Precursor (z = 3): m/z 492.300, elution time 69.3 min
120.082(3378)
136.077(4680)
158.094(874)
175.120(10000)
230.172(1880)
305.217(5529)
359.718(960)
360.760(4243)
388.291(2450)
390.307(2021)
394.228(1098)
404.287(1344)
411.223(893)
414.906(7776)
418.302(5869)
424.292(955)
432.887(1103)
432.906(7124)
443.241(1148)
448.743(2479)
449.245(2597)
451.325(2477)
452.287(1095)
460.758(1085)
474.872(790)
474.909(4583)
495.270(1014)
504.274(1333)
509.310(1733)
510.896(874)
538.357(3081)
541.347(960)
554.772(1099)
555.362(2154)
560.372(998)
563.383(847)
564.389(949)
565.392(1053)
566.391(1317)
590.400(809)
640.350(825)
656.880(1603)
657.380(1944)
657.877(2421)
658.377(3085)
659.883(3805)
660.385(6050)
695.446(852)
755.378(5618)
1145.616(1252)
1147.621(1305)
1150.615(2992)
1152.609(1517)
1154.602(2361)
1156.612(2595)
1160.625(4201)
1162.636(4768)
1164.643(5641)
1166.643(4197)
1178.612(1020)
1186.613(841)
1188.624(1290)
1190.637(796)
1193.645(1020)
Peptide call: (+304.21)-FGMDLK(+304.21)R
ID confidence: probable, 90%
PTMs: a TMTpro tag on the N-terminus and a TMTpro tag on K6 | Bonds covered: 5 of 6 | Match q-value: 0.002 | From protein: Large ribosomal subunit protein bL28m (Mrpl28, Q9D1B9) | Organism: Mus musculus | Measured neutral mass: 1473.878 Da
Peak identities: 175.12 = y_1+, 755.38 = b_4+, 305.22 = tag ion, 360.76 = y_3++, 120.08 = Imm-F, 509.31 = b_2+, 452.29 = b_1+, 424.29 = a_1+, 158.09 = y_1-NH3+, 640.35 = b_3+, 590.40 = y_2-NH3+

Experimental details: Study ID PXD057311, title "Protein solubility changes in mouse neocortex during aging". In terms of species, the sample is from Mus musculus. The study examines how protein solubility changes in mouse neocortex during aging, profiling the insoluble proteome (insolubilome) as a readout of proteostasis. Neocortex tissue fractions from mice of different ages were labelled with 18-plex TMT, pooled and fractionated, so every run contains all conditions. Recorded for this sample: run type: fraction series; material: neocortex; fraction: basic pH fraction 30. Protein cleavage by trypsin. Which instrument and fragmentation? Orbitrap Exploris 480 and HCD.